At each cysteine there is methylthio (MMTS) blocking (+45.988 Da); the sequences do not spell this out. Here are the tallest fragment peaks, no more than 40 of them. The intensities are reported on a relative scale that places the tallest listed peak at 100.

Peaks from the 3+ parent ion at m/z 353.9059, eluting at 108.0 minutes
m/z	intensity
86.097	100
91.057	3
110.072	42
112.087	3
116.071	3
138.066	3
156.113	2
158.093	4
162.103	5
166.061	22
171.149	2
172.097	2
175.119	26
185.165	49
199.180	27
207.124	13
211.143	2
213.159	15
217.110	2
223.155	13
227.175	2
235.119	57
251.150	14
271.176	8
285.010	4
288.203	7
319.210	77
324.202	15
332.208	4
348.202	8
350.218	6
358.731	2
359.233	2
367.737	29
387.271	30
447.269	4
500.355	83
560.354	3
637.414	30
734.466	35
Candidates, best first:
1. VLIPHLVIR	99%
Modified residues: none | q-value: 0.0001 | From protein: Serine-protein kinase ATM (ATM, Q13315) | Taxon: Homo sapiens | Precursor neutral mass: 1058.696 Da
Annotation:
86.097	100	Imm-L/I
91.057	3	unassigned
110.072	42	Imm-H
112.087	3	Imm-R-NH3
116.071	3	unassigned
138.066	3	unassigned
156.113	2	unassigned
158.093	4	y1-NH3
162.103	5	unassigned
166.061	22	unassigned
171.149	2	unassigned
172.097	2	unassigned
175.119	26	y1
185.165	49	a2
199.180	27	int LI-CO
207.124	13	int PH-CO
211.143	2	int IP
213.159	15	b2
217.110	2	unassigned
223.155	13	int HL-CO
227.175	2	int LI
235.119	57	int PH
251.150	14	int HL
271.176	8	y2-NH3
285.010	4	unassigned
288.203	7	y2
319.210	77	y5^2
324.202	15	unassigned
332.208	4	unassigned
348.202	8	int IPH
350.218	6	int HLV
358.731	2	unassigned
359.233	2	unassigned
367.737	29	y6^2
387.271	30	y3
447.269	4	int PHLV
500.355	83	y4
560.354	3	b5
637.414	30	y5
734.466	35	y6

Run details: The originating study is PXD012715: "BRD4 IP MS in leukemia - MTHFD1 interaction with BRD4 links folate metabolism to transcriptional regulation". Organism(s): Homo sapiens. Conditions of this sample: strain: MV4-11; material: nuclear extract of leukemia cells; treatment: anti-BRD4 pull-down; extract: BRD4 immunopurification, on-bead digest. The proteins were cleaved with trypsin. Note that the data were acquired on Q Exactive with HCD fragmentation.